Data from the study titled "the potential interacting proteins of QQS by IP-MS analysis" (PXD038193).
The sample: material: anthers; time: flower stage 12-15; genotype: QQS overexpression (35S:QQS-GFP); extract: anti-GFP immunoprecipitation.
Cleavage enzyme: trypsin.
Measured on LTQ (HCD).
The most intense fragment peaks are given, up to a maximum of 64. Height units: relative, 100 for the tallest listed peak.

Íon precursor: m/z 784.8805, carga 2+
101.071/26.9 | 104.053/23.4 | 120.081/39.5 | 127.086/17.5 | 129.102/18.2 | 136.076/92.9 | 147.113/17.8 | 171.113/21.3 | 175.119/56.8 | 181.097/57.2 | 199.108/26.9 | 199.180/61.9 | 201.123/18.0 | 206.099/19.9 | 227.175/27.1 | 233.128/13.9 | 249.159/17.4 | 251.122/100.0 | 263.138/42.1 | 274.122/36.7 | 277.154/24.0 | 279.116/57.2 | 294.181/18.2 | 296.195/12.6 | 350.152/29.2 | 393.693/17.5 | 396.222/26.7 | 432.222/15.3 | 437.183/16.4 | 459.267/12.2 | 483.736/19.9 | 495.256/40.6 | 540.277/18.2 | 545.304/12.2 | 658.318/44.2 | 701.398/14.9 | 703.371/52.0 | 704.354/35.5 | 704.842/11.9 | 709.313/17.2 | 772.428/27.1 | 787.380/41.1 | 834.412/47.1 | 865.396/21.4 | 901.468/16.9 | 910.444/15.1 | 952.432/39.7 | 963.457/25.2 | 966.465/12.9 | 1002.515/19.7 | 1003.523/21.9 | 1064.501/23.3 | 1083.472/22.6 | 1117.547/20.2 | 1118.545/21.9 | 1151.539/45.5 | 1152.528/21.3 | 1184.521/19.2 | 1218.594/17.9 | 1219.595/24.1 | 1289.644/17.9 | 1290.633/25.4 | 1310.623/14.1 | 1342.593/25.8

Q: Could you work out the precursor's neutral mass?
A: The neutral mass is 1567.746 Da, from (m/z − 1.00728) × 2.

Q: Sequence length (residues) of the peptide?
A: It has 14 residues.

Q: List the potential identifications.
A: LISATMSGVTC[+57.0215]C[+57.0215]LR, 99%

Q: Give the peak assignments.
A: 104.05 [immonium M] | 175.12 [y1] | 199.18 [a2] | 227.18 [b2] | 296.20 [b3-H2O] | 709.31 [y5] | 865.40 [y7] | 952.43 [y8] | 1083.47 [y9] | 1184.52 [y10] | 1342.59 [y12]